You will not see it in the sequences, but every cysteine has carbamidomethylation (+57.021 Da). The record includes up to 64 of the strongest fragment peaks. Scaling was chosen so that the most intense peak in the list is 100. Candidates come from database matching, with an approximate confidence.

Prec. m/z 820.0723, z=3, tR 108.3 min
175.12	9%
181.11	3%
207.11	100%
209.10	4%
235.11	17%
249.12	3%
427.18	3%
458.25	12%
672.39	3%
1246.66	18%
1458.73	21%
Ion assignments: {"175.12": "y1+", "181.11": "int(AH-CO)", "207.11": "a2+", "209.10": "int(AH)", "235.11": "b2+", "249.12": "int(TF)", "458.25": "y3+", "672.39": "y5+", "1246.66": "y10+", "1458.73": "y12+"}
Best match: SFESDLLAHPDPTTFQTLPWR - fairly high, 90%
PTMs: none | Molecular formula: C113H164N28O34 | Monoisotopic mass: 2457.1965 Da | Intensity explained: 99% | Cleavages seen: 6 of 20 | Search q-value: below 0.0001

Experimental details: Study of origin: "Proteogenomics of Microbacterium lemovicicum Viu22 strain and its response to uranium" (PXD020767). Source species: Microbacterium sp. LEw-1055. Protein digestion was performed with trypsin. The instrument was Q Exactive HF.